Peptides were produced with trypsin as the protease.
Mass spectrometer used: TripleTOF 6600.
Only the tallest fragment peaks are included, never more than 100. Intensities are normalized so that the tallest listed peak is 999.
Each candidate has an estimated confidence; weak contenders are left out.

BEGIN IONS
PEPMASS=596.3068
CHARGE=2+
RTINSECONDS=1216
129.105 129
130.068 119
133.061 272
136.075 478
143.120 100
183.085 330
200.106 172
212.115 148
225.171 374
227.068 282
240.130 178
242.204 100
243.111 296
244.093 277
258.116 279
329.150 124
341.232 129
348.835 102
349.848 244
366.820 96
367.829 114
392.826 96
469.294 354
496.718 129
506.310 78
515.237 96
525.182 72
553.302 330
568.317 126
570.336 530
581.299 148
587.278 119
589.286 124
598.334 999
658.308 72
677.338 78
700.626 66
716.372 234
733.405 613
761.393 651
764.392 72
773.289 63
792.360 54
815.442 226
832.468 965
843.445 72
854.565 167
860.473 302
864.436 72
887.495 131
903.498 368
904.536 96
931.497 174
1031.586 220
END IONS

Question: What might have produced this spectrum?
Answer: RIAQEYVAQN (prob. 99%)

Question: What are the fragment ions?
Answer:
y1	133.06
b3	341.23
b4	469.29
b5	598.33
b6	761.39
b7	860.47
b8	931.50
y2-H2O	243.11
y2-NH3	244.09
b5-NH3	581.30
b7-NH3	843.45
a5	570.34
a6	733.41
a7	832.47
AQE internal	329.15
Y immonium	136.08

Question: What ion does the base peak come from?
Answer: mz=598.334; ion=b5; description=the first 5 residues (RIAQE), charge 1+

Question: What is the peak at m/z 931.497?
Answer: m/z 931.497 represents b8, namely the first 8 residues (RIAQEYVA), charge 1+.

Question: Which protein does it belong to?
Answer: Glycerate kinase (Cgl2080, Q8NNV1), residues 365 to 374.

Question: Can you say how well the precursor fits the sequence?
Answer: Error -4.5 ppm vs. calculated m/z 596.3095.